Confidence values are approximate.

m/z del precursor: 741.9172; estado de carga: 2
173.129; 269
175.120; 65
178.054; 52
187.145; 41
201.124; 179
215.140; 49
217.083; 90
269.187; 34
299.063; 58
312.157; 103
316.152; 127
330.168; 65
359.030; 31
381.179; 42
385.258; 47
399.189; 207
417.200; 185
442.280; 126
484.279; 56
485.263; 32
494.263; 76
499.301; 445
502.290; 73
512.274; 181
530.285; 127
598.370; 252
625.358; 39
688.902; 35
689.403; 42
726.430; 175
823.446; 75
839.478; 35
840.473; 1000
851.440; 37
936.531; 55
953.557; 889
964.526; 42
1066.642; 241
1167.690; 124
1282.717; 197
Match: SLDTLINQVGGPLR
Confidence: very strong, 99%
Calculated mass: 1481.8202 Da | Error: -0.2 ppm | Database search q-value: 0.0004 | Source protein: DNA-directed RNA polymerase subunit omega (rpoZ, Q1Q2T3) | Position in protein: 5-18 | Taxon: Kuenenia stuttgartiensis | Precursor neutral mass: 1481.820 Da | Order not fixed by the main ion series: S1-L2, P12-L13
Labelled peaks: 175.120 -> y1 +R, 385.258 -> y3 +PL, 442.280 -> y4 +G, 499.301 -> y5 +G, 598.370 -> y6 +V, 726.430 -> y7 +Q, 840.473 -> y8 +N, 953.557 -> y9 +I, 1066.642 -> y10 +L, 1167.690 -> y11 +T, 1282.717 -> y12 +D, 201.124 -> b2 +SL, 316.152 -> b3 +D, 417.200 -> b4 +T, 530.285 -> b5 +L, 823.446 -> y8-17, 936.531 -> y9-17, 689.403 -> y13-18(2+), 399.189 -> b4-18, 512.274 -> b5-18, 625.358 -> b6-18, 173.129 -> a2, 502.290 -> a5, 187.145 -> internal-TL-28, 215.140 -> internal-TL, 217.083 -> internal-DT, 312.157 -> internal-LDT-18, 330.168 -> internal-LDT

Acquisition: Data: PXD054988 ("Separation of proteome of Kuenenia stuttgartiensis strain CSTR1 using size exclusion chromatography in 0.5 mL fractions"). Sample from Candidatus Kuenenia stuttgartensis. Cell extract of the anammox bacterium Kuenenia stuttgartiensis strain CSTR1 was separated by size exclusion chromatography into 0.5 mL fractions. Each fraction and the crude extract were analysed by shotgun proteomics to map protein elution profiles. Sample details: run type: fraction series; strain: CSTR1; material: cell extract; extract: size exclusion fraction F4 (0.5 mL); fraction: F4. enzyme=trypsin. Acquisition details: instrument Orbitrap Fusion, fragmentation HCD.